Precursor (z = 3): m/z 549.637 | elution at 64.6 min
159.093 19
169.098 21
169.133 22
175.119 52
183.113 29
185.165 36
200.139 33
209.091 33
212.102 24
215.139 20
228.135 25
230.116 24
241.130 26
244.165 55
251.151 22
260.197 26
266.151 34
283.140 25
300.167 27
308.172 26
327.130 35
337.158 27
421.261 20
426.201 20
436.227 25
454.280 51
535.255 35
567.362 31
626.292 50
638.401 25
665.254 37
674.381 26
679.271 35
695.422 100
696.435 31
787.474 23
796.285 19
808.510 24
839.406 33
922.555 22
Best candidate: NK(cam)PNDVNLGAIGHLK
Confidence: possible, 55%
Other possibilities: (cam)-NKPNDVNLGAIGHLK - unlikely, 20%
The fragments leave the site open.
Neutral mass: 1645.889 Da
Assignments (first sequence): 260.20 y2 | 283.14 b2-17 | 300.17 b2 | 308.17 int IGH | 327.13 int PND | 421.26 int IGHL | 426.20 int PNDV | 454.28 y4 | 567.36 y5 | 626.29 b5 | 638.40 y6 | 674.38 y13^2 | 695.42 y7 | 808.51 y8 | 839.41 b7 | 922.56 y9

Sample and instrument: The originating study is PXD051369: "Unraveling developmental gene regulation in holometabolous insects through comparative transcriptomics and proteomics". The material is from Bombyx mori. The sample: material: whole animal; time: egg, freshly laid (white); stage: egg. Protein digestion was performed with trypsin. The measurements used Orbitrap Exploris 480 as the mass spectrometer and HCD for fragmentation.